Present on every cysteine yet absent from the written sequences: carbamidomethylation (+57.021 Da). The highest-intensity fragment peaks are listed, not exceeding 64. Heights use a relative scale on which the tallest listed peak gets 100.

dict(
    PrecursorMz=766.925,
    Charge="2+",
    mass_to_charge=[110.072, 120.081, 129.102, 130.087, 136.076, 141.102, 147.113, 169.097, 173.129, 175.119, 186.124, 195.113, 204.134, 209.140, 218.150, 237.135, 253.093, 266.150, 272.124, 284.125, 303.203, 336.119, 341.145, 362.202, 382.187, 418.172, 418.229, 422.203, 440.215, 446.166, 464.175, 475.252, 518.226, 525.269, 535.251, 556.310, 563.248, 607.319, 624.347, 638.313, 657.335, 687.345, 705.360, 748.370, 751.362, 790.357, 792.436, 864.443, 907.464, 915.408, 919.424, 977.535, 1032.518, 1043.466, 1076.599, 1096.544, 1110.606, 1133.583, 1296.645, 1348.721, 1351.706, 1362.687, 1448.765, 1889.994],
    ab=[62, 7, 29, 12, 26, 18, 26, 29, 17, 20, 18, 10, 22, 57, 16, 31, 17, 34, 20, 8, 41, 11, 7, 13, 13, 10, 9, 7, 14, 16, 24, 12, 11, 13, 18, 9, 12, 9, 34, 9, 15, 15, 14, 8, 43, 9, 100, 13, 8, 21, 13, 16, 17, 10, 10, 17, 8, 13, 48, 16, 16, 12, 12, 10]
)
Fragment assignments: 147.11 y1, 218.15 y2, 1348.72 y13, 1032.52 b10, 129.10 y1-H2O, 130.09 y1-NH3, 110.07 immonium H
Interpretation: LAPAQEHAVDALVAK
Confidence in the match: 90%
Modified residues: none
Formula: C68H113N19O21
Monoisotopic mass: 1531.8358 Da
Intensity explained: 14%
Bonds covered: 4 of 14
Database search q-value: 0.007
Neutral mass: 1531.835 Da

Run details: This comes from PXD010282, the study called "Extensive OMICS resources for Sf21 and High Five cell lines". The study covers Spodoptera frugiperda and Trichoplusia ni. The peptides come from proteins digested with trypsin. Charge deconvolution was applied to those fragments whose charge was readable.